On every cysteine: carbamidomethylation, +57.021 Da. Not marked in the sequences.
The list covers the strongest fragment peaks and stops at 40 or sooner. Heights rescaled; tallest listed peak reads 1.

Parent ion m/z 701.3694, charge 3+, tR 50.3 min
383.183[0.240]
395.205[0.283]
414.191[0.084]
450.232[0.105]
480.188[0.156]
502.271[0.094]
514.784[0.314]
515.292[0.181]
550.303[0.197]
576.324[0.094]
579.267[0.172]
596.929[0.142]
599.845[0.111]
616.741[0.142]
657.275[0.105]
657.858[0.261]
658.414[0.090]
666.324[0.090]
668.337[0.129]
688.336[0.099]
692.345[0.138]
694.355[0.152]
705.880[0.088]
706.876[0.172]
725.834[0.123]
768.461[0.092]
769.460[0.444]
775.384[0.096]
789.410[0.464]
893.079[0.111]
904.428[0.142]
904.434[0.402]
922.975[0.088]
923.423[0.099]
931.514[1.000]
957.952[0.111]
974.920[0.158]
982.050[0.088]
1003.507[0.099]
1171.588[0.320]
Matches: {"KIVEQGIYPAVDPLESTSR": "99%"}
Modified residues: none
Bonds covered: 9 of 18
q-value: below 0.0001
Neutral mass: 2101.086 Da
What each peak is: 395.205 y7^2+; 450.232 y4; 514.784 b9^2+; 550.303 b10^2+; 579.267 y5; 599.845 b11^2+; 692.345 y6; 705.880 b13^2+; 768.461 b7; 789.410 y7; 904.434 y8; 931.514 b8; 1003.507 y9; 1171.588 y11

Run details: Digest: trypsin.